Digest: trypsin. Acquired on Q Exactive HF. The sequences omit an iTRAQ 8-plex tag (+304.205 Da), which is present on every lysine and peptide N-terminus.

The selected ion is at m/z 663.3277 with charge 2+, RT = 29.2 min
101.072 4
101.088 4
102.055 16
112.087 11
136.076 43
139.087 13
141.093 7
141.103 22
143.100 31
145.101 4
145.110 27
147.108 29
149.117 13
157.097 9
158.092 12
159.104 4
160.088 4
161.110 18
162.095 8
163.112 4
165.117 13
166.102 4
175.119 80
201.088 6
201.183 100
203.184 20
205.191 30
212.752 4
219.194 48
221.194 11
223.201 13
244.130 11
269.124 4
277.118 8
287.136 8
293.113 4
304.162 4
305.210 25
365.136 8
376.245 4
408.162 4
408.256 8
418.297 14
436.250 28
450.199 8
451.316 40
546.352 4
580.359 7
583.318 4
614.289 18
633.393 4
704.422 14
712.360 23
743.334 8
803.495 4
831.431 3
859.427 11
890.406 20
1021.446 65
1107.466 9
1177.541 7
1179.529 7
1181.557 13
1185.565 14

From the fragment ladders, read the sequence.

With m/z 663.3277 and charge 2+, the precursor has a neutral mass of 1324.641 Da.

The y ions, taken from the C-terminus, build up from water plus a proton (19.018):
y1 175.119: +156.101 = R
y2 304.162: +129.043 = E
y4 614.289: +310.127 = a gap that could be F + Y
y5 743.334: +129.045 = E
y6 890.406: +147.072 = F
Last y ion to whole peptide (MH+): 435.24 = M with the terminal +304.21

Here is the b series, read from the N-terminus and starting from a proton (1.007):
b1 436.250: +435.243 = M with the terminal +304.21
b2 583.318: +147.068 = F
b3 712.360: +129.042 = E
b4 859.427: +147.067 = F
Last b ion to MH+ minus water: 448.21 = an open gap

Between the cleavages of b 859.427 and y 304.162, by the precursor mass: 163.07 = Y

The matching peptide is MFEFYER; 1324.643 Da is its calculated mass.

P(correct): 99%
Peak assignments: {"102.06": "immonium E", "112.09": "immonium R-NH3", "136.08": "immonium Y", "158.09": "y1-NH3", "175.12": "y1", "287.14": "y2-NH3", "304.16": "y2", "305.21": "whole tag", "408.26": "a1", "436.25": "b1", "450.20": "y3-NH3", "583.32": "b2", "614.29": "y4", "712.36": "b3", "743.33": "y5", "831.43": "a4", "859.43": "b4", "890.41": "y6"}